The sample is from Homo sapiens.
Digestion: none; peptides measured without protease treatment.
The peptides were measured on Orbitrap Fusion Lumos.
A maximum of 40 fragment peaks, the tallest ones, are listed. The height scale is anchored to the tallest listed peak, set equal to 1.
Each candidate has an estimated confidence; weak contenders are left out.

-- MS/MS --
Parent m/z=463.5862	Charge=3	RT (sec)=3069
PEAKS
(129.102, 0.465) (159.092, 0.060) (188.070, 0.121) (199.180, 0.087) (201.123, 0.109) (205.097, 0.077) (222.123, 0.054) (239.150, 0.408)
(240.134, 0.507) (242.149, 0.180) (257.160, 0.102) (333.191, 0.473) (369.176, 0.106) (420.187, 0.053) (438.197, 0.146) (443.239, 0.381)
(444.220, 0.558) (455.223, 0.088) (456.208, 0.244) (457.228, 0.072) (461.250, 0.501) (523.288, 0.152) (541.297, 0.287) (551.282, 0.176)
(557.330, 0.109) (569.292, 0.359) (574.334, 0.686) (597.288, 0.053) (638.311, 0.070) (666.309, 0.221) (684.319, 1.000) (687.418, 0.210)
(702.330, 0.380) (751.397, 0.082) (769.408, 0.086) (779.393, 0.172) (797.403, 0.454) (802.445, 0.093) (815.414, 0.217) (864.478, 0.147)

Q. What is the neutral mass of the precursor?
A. 1387.737 Da, i.e. (m/z − 1.00728) × 3.

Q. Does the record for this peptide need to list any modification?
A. No modification to report.

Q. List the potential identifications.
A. EEKSIDLIQKW (0.99)

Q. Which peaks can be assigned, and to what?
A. 159.092 is W immonium | 201.123 is int(SI) | 205.097 is y1 | 242.149 is int(IQ) | 257.160 is int(QK) | 333.191 is y2 | 369.176 is b3-H2O | 443.239 is y3-H2O | 444.220 is y3-NH3 | 456.208 is b4-H2O | 461.250 is y3 | 569.292 is b5-H2O | 574.334 is y4 | 684.319 is b6-H2O | 687.418 is y5 | 702.330 is b6 | 797.403 is b7-H2O | 802.445 is y6 | 815.414 is b7

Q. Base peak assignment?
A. m/z 684.319 is assigned as b6-H2O, that is, the first 6 residues (EEKSID), charge 1+ after loss of water.

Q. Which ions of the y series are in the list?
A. y1, y2, y3, y4, y5 and y6.

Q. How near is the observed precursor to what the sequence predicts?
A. m/z (calc) = 463.5855; error = +1.5 ppm.